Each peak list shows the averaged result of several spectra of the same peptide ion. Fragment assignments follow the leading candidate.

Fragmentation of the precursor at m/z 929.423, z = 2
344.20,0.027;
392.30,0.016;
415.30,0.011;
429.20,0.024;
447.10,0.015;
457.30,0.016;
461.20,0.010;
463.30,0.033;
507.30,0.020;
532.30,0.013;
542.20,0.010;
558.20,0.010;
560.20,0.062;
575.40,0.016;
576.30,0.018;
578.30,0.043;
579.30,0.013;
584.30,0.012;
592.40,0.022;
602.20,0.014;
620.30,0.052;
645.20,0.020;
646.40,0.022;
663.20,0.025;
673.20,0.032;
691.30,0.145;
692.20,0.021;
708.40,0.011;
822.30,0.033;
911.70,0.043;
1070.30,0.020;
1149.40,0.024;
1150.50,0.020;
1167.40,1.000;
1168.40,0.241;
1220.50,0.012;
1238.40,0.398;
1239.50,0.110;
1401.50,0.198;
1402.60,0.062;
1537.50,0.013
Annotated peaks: 344.20 b3, 429.20 a4, 592.40 a5, 620.30 b5, 663.20 a6, 673.20 b6-18, 691.30 b6, 692.20 b6 iso1, 822.30 y7, 1149.40 y10-18, 1167.40 y10, 1168.40 y10 iso1, 1238.40 y11, 1239.50 y11 iso1, 1401.50 y12, 1402.60 y12 iso1
Proposed sequence: LDDIYAPFTNEEESSK (confidence 99%)
Modifications: none | Intensity explained: 83% | Bond coverage: 5 of 15 | Protein match: Heat shock protein homolog pss1 (pss1, O59838) | Order not fixed by the main ion series: L1-D3, P7-T9, N10-K16

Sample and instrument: Species sampled: Schizosaccharomyces pombe. Peptides were fragmented with CID. Low-resolution MS/MS; allow 0.5 m/z on fragment masses.